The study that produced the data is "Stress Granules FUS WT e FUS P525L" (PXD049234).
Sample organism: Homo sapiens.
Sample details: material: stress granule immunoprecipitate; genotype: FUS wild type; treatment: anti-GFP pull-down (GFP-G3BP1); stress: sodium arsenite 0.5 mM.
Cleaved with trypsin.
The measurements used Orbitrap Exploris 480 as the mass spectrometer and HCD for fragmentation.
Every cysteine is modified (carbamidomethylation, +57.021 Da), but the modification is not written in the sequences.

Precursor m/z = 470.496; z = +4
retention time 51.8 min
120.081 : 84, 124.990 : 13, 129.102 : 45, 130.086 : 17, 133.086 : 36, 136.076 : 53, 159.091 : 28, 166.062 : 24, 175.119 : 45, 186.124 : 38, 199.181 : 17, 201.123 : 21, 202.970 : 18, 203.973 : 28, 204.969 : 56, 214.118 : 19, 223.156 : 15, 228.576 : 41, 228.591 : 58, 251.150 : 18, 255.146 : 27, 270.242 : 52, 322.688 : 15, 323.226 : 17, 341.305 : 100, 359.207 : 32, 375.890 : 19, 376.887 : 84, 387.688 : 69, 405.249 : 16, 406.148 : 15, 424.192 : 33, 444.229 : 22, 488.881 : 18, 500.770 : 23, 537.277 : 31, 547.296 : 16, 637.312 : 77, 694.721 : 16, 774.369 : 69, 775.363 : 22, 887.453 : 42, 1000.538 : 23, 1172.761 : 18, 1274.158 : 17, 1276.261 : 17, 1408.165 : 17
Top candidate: TAHNLENVLIHFWER
Match confidence: 0.99
Close rivals: n/a
PTMs: none | Monoisotopic mass: 1877.9537 Da | Intensity explained: 35% | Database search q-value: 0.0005 | Protein: E3 ubiquitin-protein ligase listerin (LTN1, O94822) | Taxon: Homo sapiens | Precursor neutral mass: 1877.955 Da | Order not fixed by the main ion series: T1-N4, E6-V8, F12-E14
Assignments: y1 (175.119) | y4 (637.312) | y5 (774.369) | y5^2 (387.688) | y6 (887.453) | y6^2 (444.229) | y7 (1000.538) | y7^2 (500.770) | b4 (424.192) | b5 (537.277) | imm F (120.081) | imm W (159.091)